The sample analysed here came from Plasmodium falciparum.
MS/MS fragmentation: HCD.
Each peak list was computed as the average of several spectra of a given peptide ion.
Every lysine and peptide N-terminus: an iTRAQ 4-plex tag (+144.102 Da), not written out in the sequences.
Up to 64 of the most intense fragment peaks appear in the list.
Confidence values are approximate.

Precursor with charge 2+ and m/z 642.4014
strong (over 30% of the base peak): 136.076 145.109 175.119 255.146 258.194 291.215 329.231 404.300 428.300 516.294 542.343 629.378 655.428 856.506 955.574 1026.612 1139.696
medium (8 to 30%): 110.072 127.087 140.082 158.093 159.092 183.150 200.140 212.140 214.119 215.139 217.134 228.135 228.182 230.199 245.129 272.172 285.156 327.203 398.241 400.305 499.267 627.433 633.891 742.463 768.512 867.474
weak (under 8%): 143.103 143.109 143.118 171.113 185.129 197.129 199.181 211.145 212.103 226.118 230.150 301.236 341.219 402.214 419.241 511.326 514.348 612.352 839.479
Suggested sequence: LAVNLIPFPR
P(correct): 99%
Formula: C59[13C]3H102N15[15N]O13
Calculated mass: 1282.7883 Da
Bonds covered: 9 of 9
Source protein: Tubulin beta chain (PF10_0084, Q7KQL5)
Protein positions: 253-262
Interpreted peaks: {"175.119": "y1", "272.172": "y2", "419.241": "y3", "516.294": "y4", "629.378": "y5", "742.463": "y6", "856.506": "y7", "955.574": "y8", "1026.612": "y9", "258.194": "b1", "329.231": "b2", "428.300": "b3", "542.343": "b4", "655.428": "b5", "768.512": "b6", "158.093": "y1-NH3", "255.146": "y2-NH3", "402.214": "y3-NH3", "499.267": "y4-NH3", "612.352": "y5-NH3", "839.479": "y7-NH3", "230.199": "a1", "301.236": "a2", "400.305": "a3", "514.348": "a4", "627.433": "a5", "633.891": "prec-NH3++", "143.118": "int. AV-CO", "171.113": "int. AV", "183.150": "int. IP-CO", "200.140": "int. NL-CO", "211.145": "int. IP", "214.119": "int. VN", "217.134": "int. PF-CO", "228.135": "int. NL", "245.129": "int. PF", "285.156": "int. AVN", "327.203": "int. VNL", "341.219": "int. NLI", "398.241": "int. AVNL", "145.109": "tag ion"}